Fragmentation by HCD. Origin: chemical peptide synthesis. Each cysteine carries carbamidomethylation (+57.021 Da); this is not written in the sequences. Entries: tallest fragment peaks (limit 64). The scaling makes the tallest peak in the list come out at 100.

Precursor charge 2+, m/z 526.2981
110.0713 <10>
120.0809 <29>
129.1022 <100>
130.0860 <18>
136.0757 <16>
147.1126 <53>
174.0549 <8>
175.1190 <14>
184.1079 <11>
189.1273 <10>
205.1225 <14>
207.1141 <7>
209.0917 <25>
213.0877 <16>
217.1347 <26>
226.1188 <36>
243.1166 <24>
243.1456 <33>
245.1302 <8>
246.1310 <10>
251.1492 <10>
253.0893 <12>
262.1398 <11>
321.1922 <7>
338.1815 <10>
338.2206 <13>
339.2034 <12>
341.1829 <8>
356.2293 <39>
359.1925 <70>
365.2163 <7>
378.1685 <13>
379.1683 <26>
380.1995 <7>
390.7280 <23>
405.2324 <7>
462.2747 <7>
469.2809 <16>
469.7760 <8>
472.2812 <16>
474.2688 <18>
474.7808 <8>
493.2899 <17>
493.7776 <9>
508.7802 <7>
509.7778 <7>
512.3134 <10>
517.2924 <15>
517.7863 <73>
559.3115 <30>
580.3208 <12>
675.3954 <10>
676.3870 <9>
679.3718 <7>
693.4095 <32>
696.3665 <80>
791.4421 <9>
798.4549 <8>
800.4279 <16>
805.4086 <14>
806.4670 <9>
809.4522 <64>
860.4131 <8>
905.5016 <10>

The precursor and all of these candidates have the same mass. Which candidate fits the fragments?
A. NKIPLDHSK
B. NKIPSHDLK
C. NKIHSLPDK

C: NKIHSLPDK.

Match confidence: very high, 99%
Fragment ions: 147.1126 y_1; 262.1398 y_2; 359.1925 y_3; 472.2812 y_4; 559.3115 y_5; 696.3665 y_6; 809.4522 y_7; 405.2324 y_7²⁺; 469.2809 y_8²⁺; 243.1456 b_2; 356.2293 b_3; 493.2899 b_4; 580.3208 b_5; 693.4095 b_6; 905.5016 b_8; 129.1022 y_1-H2O; 130.0860 y_1-NH3; 341.1829 y_3-H2O; 791.4421 y_7-H2O; 226.1188 b_2-NH3; 338.2206 b_3-H2O; 339.2034 b_3-NH3; 675.3954 b_6-H2O; 676.3870 b_6-NH3; 517.2924 parent-H2O²⁺; 517.7863 parent-NH3²⁺; 213.0877 internal PD; 251.1492 internal IH; 338.1815 internal IHS; 110.0713 H immonium